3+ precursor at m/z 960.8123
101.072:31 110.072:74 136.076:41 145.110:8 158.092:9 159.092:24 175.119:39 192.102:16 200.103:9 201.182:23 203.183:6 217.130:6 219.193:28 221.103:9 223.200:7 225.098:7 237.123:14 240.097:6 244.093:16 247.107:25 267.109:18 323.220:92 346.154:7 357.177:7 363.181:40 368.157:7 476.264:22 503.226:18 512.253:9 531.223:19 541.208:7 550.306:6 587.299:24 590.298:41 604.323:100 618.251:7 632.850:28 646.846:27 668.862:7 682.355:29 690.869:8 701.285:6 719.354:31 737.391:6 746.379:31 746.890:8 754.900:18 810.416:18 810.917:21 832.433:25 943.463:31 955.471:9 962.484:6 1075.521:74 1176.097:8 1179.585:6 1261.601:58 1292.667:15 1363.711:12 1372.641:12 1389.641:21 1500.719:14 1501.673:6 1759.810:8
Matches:
  (+304.21)-YTEHSTVGLAQQWDQLDQLGMR (99%)
Chemical formula: C118[13C]7H194N35[15N]O40S | Calculated monoisotopic mass: 2879.4179 Da | Explained intensity: 70% | Bonds covered: 13 of 21 | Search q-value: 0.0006 | Order not shown by the fragments: Y1-T6, V7-G8, D14-Q15, G20-M21
Marked peaks:
101.072 31 imm Q
110.072 74 imm H
136.076 41 imm Y
145.110 8 none
158.092 9 y1-NH3
159.092 24 imm W
175.119 39 y1
192.102 16 none
200.103 9 internal AQ
201.182 23 none
203.183 6 none
217.130 6 none
219.193 28 none
221.103 9 none
223.200 7 none
225.098 7 internal HS
237.123 14 none
240.097 6 none
244.093 16 internal DQ
247.107 25 none
267.109 18 internal EH
323.220 92 none
346.154 7 y3-NH3
357.177 7 internal DQL
363.181 40 y3
368.157 7 internal TEH
476.264 22 y4
503.226 18 none
512.253 9 b6++
531.223 19 none
541.208 7 none
550.306 6 none
587.299 24 y5-NH3
590.298 41 b8++
604.323 100 y5
618.251 7 none
632.850 28 none
646.846 27 b9++
668.862 7 none
682.355 29 b10++
690.869 8 none
701.285 6 none
719.354 31 y6
737.391 6 b11-H2O++
746.379 31 b11++
746.890 8 none
754.900 18 none
810.416 18 b12++
810.917 21 b12++ isotope
832.433 25 y7
943.463 31 y8-NH3
955.471 9 none
962.484 6 none
1075.521 74 y9
1176.097 8 none
1179.585 6 b8
1261.601 58 y10
1292.667 15 b9
1363.711 12 b10
1372.641 12 y11-NH3
1389.641 21 y11
1500.719 14 y12-NH3
1501.673 6 none
1759.810 8 none

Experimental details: Proteins were subjected to digestion with trypsin. Measurements were performed with Q Exactive as the instrument.